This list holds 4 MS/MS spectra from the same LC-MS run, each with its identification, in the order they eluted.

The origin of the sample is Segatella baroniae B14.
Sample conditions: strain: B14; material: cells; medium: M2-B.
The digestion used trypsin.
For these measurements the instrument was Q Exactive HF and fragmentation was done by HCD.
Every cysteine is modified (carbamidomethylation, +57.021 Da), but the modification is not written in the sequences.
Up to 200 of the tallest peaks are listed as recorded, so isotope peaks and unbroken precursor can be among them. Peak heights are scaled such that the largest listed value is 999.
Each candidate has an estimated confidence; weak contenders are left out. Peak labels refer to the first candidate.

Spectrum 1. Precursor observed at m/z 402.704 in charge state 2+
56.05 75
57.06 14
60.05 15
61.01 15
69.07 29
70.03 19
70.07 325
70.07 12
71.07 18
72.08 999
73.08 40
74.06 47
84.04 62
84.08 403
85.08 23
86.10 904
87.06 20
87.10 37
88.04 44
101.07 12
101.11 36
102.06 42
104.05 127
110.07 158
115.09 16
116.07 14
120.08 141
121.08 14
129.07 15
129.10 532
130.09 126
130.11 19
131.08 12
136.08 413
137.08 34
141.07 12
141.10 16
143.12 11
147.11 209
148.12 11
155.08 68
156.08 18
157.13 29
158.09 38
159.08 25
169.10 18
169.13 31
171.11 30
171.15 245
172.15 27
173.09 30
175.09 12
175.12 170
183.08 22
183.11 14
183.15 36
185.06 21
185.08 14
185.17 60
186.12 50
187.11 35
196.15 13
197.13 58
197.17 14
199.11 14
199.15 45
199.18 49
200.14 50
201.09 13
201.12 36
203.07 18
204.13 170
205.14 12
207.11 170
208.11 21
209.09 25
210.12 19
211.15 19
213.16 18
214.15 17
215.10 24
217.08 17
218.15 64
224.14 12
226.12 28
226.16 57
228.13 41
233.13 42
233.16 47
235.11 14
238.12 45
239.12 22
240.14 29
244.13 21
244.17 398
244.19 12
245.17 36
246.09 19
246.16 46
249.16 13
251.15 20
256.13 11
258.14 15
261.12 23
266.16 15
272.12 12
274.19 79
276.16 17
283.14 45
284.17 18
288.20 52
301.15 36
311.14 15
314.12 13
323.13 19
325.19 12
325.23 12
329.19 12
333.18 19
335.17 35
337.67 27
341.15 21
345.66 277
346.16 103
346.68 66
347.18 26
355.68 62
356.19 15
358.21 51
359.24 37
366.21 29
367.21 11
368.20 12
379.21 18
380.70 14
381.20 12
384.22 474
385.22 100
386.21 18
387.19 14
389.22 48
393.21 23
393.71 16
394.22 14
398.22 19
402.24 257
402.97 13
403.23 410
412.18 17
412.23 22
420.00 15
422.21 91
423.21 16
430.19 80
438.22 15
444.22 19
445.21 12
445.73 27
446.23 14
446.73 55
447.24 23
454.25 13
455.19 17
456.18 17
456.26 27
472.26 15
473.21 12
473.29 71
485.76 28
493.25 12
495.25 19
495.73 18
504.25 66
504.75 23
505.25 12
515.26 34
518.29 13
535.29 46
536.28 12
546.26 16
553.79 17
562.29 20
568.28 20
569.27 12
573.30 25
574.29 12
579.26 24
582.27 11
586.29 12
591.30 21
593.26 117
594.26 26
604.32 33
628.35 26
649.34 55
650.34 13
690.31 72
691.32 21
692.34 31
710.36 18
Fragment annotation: [(175.12, "y1 +R"), (246.16, "y2 +A"), (359.24, "y3 +L"), (473.29, "y4 +N"), (604.32, "y5 +M"), (201.09, "b2 +EA"), (158.09, "y1-17"), (456.26, "y4-17"), (183.08, "b2-18"), (314.12, "b3-18"), (102.06, "a1"), (173.09, "a2"), (84.04, "Imm-E-18"), (86.10, "Imm-L/I"), (87.06, "Imm-N"), (104.05, "Imm-M"), (87.10, "Imm-L/I 13C")]
Assignment: EAMNLAR
Confidence: 98%
Modified residues: none
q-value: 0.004
Neutral mass: 803.393 Da

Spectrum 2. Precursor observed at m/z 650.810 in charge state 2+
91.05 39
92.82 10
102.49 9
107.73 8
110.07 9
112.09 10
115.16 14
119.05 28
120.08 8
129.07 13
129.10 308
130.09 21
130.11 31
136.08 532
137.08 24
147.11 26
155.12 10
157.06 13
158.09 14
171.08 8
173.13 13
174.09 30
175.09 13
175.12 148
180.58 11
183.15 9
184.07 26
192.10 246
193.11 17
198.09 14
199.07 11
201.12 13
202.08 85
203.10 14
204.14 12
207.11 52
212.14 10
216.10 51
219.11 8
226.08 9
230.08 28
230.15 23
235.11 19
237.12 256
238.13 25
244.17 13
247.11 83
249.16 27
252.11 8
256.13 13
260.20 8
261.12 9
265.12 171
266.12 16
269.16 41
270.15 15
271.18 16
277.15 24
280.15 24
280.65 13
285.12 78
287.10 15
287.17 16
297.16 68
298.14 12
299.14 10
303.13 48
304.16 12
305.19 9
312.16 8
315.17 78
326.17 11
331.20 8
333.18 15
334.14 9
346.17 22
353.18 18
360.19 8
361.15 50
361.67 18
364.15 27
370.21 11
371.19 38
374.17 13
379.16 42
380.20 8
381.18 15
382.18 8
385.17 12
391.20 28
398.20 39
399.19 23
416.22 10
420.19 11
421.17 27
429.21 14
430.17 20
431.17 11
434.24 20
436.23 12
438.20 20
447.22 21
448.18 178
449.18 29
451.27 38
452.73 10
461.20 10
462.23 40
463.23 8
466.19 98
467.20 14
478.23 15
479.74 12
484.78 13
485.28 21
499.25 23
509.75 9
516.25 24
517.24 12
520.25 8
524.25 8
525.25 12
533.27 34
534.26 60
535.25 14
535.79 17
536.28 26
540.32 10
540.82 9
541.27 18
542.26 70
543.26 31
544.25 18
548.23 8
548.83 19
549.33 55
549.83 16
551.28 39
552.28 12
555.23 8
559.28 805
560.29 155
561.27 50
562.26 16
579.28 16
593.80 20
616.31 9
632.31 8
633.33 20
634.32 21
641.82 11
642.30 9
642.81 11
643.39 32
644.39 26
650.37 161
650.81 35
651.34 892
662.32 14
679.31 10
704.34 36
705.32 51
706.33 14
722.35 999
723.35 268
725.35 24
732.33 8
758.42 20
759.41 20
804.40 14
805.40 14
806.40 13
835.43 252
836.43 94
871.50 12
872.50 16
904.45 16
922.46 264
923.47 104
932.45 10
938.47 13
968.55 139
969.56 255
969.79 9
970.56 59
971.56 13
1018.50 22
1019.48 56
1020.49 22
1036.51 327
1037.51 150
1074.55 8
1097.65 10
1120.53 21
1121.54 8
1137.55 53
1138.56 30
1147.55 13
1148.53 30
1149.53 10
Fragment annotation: [(175.12, "y1 +R"), (304.16, "y2 +E"), (391.20, "y3 +S"), (462.23, "y4 +A"), (559.28, "y5 +P"), (280.15, "y5^2+"), (722.35, "y6 +Y"), (361.67, "y6^2+"), (835.43, "y7 +I"), (922.46, "y8 +S"), (1036.51, "y9 +N"), (1137.55, "y10 +T"), (265.12, "b2 +YT"), (379.16, "b3 +N"), (466.19, "b4 +S"), (579.28, "b5 +I"), (158.09, "y1-17"), (374.17, "y3-17"), (541.27, "y5-18"), (542.26, "y5-17"), (704.34, "y6-18"), (705.32, "y6-17"), (904.45, "y8-18"), (452.73, "y8-18^2+"), (1018.50, "y9-18"), (1019.48, "y9-17"), (509.75, "y9-18^2+"), (1120.53, "y10-17"), (247.11, "b2-18"), (361.15, "b3-18"), (448.18, "b4-18"), (561.27, "b5-18"), (237.12, "a2"), (438.20, "a4"), (551.28, "a5"), (642.30, "precursor-17^2+"), (650.81, "precursor^2+"), (173.13, "internal-SI-28"), (174.09, "internal-NS-28"), (184.07, "internal-NS-18"), (198.09, "internal-TN-18"), (201.12, "internal-SI"), (202.08, "internal-NS"), (216.10, "internal-TN"), (249.16, "internal-IY-28"), (256.13, "internal-PAS"), (261.12, "internal-YP"), (277.15, "internal-IY"), (285.12, "internal-TNS-18"), (297.16, "internal-NSI-18"), (303.13, "internal-TNS"), (315.17, "internal-NSI"), (385.17, "internal-PASE"), (416.22, "internal-TNSI"), (478.23, "internal-NSIY"), (112.09, "Imm-R-17"), (136.08, "Imm-Y"), (137.08, "Imm-Y 13C"), (238.13, "a2 13C"), (266.12, "b2 13C"), (280.65, "y5^2+ 13C"), (449.18, "b4-18 13C"), (463.23, "y4 13C"), (467.20, "b4 13C"), (543.26, "y5-17 13C"), (552.28, "a5 13C"), (560.29, "y5 13C"), (642.81, "precursor-17^2+ 13C"), (723.35, "y6 13C"), (836.43, "y7 13C"), (923.47, "y8 13C"), (1020.49, "y9-17 13C"), (1037.51, "y9 13C"), (1138.56, "y10 13C")]
Assignment: YTNSIYPASER
Confidence: 99%
Modified residues: none
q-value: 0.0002
Neutral mass: 1299.605 Da

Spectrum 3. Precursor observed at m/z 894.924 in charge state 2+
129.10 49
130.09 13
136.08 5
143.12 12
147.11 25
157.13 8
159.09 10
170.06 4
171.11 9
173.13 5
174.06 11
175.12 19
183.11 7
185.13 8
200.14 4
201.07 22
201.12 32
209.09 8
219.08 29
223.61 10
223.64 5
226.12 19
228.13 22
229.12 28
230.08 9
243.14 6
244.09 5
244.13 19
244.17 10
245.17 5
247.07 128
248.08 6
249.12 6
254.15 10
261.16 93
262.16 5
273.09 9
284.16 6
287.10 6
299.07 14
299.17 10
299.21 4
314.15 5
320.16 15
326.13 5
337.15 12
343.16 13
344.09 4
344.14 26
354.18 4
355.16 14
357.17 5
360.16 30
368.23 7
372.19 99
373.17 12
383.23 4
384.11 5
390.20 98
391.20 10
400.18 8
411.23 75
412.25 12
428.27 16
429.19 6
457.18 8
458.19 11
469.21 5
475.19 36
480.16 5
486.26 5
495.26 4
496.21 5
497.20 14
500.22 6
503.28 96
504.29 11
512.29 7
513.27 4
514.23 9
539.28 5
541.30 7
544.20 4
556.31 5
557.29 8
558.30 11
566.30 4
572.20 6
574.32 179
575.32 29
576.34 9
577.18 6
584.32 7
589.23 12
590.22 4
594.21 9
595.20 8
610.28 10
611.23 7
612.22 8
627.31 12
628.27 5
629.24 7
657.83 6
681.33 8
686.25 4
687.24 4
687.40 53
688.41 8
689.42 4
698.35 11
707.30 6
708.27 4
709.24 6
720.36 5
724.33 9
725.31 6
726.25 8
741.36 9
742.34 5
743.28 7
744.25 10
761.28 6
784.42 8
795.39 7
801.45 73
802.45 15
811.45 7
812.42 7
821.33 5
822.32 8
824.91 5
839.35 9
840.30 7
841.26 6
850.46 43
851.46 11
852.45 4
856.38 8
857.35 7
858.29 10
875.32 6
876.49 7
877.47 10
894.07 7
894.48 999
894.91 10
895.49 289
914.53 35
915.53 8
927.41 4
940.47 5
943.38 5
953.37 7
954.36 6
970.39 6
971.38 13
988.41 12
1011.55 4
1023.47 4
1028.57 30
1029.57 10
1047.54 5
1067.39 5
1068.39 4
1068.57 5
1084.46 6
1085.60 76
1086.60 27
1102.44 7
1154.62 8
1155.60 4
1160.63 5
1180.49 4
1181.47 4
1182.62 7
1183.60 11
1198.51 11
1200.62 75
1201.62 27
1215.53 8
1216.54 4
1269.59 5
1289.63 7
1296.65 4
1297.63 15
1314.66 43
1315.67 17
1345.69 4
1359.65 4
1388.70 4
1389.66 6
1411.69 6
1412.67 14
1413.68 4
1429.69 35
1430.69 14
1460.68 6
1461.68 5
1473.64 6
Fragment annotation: [(147.11, "y1 +K"), (261.16, "y2 +N"), (390.20, "y3 +E"), (503.28, "y4 +I"), (574.32, "y5 +A"), (687.40, "y6 +I"), (801.45, "y7 +N"), (914.53, "y8 +L"), (1028.57, "y9 +N"), (1085.60, "y10 +G"), (1200.62, "y11 +D"), (1314.66, "y12 +N"), (657.83, "y12^2+"), (1429.69, "y13 +D"), (247.07, "b2 +MD"), (360.16, "b3 +L"), (475.19, "b4 +D"), (589.23, "b5 +N"), (761.28, "b7 +DG"), (875.32, "b8 +N"), (988.41, "b9 +L"), (1102.44, "b10 +N"), (1215.53, "b11 +I"), (129.10, "y1-18"), (130.09, "y1-17"), (244.13, "y2-17"), (372.19, "y3-18"), (373.17, "y3-17"), (486.26, "y4-17"), (556.31, "y5-18"), (557.29, "y5-17"), (784.42, "y7-17"), (1011.55, "y9-17"), (1068.57, "y10-17"), (1182.62, "y11-18"), (1183.60, "y11-17"), (1296.65, "y12-18"), (1297.63, "y12-17"), (1411.69, "y13-18"), (1412.67, "y13-17"), (457.18, "b4-18"), (572.20, "b5-17"), (686.25, "b6-18"), (744.25, "b7-17"), (858.29, "b8-17"), (970.39, "b9-18"), (971.38, "b9-17"), (1198.51, "b11-17"), (219.08, "a2"), (157.13, "internal-IA-28"), (185.13, "internal-IA"), (200.14, "internal-NL-28"), (201.12, "internal-DL-28"), (228.13, "internal-NL"), (229.12, "internal-DL"), (230.08, "internal-DN"), (244.09, "internal-EN"), (287.10, "internal-NDG"), (299.17, "internal-NIA"), (343.16, "internal-LDN"), (344.14, "internal-DLD"), (357.17, "internal-IEN"), (400.18, "internal-DGNL"), (458.19, "internal-DLDN"), (248.08, "b2 13C"), (262.16, "y2 13C"), (391.20, "y3 13C"), (504.29, "y4 13C"), (575.32, "y5 13C"), (688.41, "y6 13C"), (802.45, "y7 13C"), (915.53, "y8 13C"), (1029.57, "y9 13C"), (1086.60, "y10 13C"), (1201.62, "y11 13C"), (1216.54, "b11 13C"), (1315.67, "y12 13C"), (1430.69, "y13 13C")]
Assignment: MDLDNDGNLNIAIENK
Confidence: 99%
Modified residues: none
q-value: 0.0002
Neutral mass: 1787.833 Da

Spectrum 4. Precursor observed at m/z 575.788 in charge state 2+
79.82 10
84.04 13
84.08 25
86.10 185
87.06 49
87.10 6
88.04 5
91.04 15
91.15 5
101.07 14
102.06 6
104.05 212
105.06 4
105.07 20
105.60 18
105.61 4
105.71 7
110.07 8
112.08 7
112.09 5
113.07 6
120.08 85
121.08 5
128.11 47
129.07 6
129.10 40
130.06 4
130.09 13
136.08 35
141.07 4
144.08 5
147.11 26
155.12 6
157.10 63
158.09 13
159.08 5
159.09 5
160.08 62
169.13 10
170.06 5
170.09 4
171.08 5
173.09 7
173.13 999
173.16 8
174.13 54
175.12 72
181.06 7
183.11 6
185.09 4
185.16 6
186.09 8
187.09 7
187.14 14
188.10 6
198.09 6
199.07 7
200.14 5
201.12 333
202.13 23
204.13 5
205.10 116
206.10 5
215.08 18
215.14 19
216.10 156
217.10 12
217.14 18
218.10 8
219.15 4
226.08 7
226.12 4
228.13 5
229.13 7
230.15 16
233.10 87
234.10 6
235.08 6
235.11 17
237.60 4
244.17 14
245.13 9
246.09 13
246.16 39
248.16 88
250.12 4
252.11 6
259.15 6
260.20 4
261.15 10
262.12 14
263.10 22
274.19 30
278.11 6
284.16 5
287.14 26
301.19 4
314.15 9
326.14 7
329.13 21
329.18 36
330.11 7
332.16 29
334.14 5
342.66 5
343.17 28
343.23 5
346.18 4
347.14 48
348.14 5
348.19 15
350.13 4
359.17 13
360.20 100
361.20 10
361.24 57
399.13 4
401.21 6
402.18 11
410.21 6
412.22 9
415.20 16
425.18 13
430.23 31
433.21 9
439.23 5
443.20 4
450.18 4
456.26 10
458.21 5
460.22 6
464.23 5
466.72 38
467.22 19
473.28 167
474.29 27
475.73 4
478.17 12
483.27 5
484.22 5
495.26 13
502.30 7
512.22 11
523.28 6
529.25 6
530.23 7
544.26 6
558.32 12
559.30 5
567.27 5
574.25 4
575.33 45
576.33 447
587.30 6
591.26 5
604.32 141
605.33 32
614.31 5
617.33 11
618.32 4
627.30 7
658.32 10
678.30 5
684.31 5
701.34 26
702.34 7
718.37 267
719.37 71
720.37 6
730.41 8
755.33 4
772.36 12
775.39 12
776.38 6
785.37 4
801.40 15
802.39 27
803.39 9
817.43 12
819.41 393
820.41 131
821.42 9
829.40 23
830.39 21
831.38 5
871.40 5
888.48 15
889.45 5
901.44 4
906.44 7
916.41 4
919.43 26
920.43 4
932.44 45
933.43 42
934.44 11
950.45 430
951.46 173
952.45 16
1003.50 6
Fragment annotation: [(175.12, "y1 +R"), (246.16, "y2 +A"), (360.20, "y3 +N"), (473.28, "y4 +L"), (604.32, "y5 +M"), (718.37, "y6 +N"), (819.41, "y7 +T"), (410.21, "y7^2+"), (950.45, "y8 +M"), (475.73, "y8^2+"), (201.12, "b2 +SI"), (332.16, "b3 +M"), (433.21, "b4 +T"), (678.30, "b6 +NM"), (158.09, "y1-17"), (229.13, "y2-17"), (343.17, "y3-17"), (456.26, "y4-17"), (587.30, "y5-17"), (701.34, "y6-17"), (801.40, "y7-18"), (802.39, "y7-17"), (401.21, "y7-18^2+"), (932.44, "y8-18"), (933.43, "y8-17"), (466.72, "y8-18^2+"), (183.11, "b2-18"), (314.15, "b3-18"), (415.20, "b4-18"), (529.25, "b5-18"), (530.23, "b5-17"), (173.13, "a2"), (567.27, "precursor-17^2+"), (186.09, "internal-NA"), (188.10, "internal-TN-28"), (198.09, "internal-TN-18"), (200.14, "internal-LN-28"), (205.10, "internal-MT-28"), (215.08, "internal-MT-18"), (216.10, "internal-TN"), (217.14, "internal-IM-28"), (218.10, "internal-NM-28"), (228.13, "internal-LN"), (233.10, "internal-MT"), (245.13, "internal-IM"), (246.09, "internal-NM"), (329.13, "internal-MTN-18"), (346.18, "internal-IMT"), (347.14, "internal-MTN"), (359.17, "internal-NML"), (460.22, "internal-IMTN"), (86.10, "Imm-L/I"), (87.06, "Imm-N"), (104.05, "Imm-M"), (112.09, "Imm-R-17"), (87.10, "Imm-L/I 13C"), (105.06, "Imm-M 13C"), (174.13, "a2 13C"), (202.13, "b2 13C"), (206.10, "internal-MT-28 13C"), (217.10, "internal-TN 13C"), (234.10, "internal-MT 13C"), (348.14, "internal-MTN 13C"), (361.20, "y3 13C"), (467.22, "y8-18^2+ 13C"), (474.29, "y4 13C"), (605.33, "y5 13C"), (702.34, "y6-17 13C"), (719.37, "y6 13C"), (720.37, "y6 13C2"), (820.41, "y7 13C"), (821.42, "y7 13C2"), (934.44, "y8-17 13C"), (951.46, "y8 13C"), (952.45, "y8 13C2")]
Assignment: SIMTNMLNAR
Confidence: 99%
Modified residues: none
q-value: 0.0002
Neutral mass: 1149.561 Da